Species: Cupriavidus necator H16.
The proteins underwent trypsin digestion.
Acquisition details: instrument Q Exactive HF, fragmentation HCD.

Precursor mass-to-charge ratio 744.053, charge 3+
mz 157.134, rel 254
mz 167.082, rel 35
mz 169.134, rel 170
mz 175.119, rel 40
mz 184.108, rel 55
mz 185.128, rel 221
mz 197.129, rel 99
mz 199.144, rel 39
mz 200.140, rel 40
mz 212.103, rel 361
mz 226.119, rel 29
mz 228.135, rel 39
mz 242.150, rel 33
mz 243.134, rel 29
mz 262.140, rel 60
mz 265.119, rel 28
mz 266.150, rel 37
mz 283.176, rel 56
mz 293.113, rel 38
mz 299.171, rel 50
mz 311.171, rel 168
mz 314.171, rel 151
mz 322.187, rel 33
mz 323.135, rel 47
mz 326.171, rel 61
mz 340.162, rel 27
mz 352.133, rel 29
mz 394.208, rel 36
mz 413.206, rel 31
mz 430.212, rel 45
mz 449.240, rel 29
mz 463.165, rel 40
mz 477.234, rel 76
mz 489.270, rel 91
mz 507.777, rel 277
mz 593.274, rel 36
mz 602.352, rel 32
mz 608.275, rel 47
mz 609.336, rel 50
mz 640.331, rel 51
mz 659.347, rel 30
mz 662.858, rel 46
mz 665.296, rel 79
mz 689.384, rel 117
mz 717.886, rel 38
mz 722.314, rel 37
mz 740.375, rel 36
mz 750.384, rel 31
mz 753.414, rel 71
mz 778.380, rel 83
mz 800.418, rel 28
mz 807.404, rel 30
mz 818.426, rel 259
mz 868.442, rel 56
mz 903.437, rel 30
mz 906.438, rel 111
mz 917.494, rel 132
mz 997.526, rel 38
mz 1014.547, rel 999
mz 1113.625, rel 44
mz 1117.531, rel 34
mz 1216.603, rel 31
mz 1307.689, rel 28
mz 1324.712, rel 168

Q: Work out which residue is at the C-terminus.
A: K, that is, lysine.

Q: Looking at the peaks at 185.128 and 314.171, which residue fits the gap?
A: The gap comes to 129.043. The residue that fits is glutamate (E), residue mass 129.043.

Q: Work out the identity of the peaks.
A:
y2 +DK 262.140
y4 +NI 489.270
y5 +I 602.352
y6 +S 689.384
y7 +E 818.426
y8 +V 917.494
y9 +P 1014.547
y9++ 507.777
y10 +V 1113.625
y12 +PN 1324.712
y12++ 662.858
b2 +AL 185.128
b3 +E 314.171
b4 +Y 477.234
b5 +M 608.275
b6 +G 665.296
b7 +L 778.380
b8 +Q 906.438
b10 +PN 1117.531
b11 +V 1216.603
y7-H2O 800.418
y9-NH3 997.526
y12-NH3 1307.689
y13-H2O++ 717.886
a2 157.134
a4 449.240
a7 750.384
int(VP-CO) 169.134
int(PN-CO) 184.108
int(VP) 197.129
int(IN-CO) 200.140
int(PN) 212.103
int(QP) 226.119
int(IN) 228.135
int(LQ) 242.150
int(LE) 243.134
int(EY-CO) 265.119
int(EY) 293.113
int(GLQ) 299.171
int(PNV) 311.171
int(PVE) 326.171
int(QPN) 340.162
int(YMG) 352.133
int(PVES) 413.206
int(MGLQ) 430.212
int(PVESIN) 640.331

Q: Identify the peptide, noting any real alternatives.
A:
  ALEYMGLQPNVPVESINIDK [almost certain, 99%]

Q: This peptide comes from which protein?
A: 3-isopropylmalate dehydratase large subunit (leuC3, Q0K8G8), residues 322 to 341.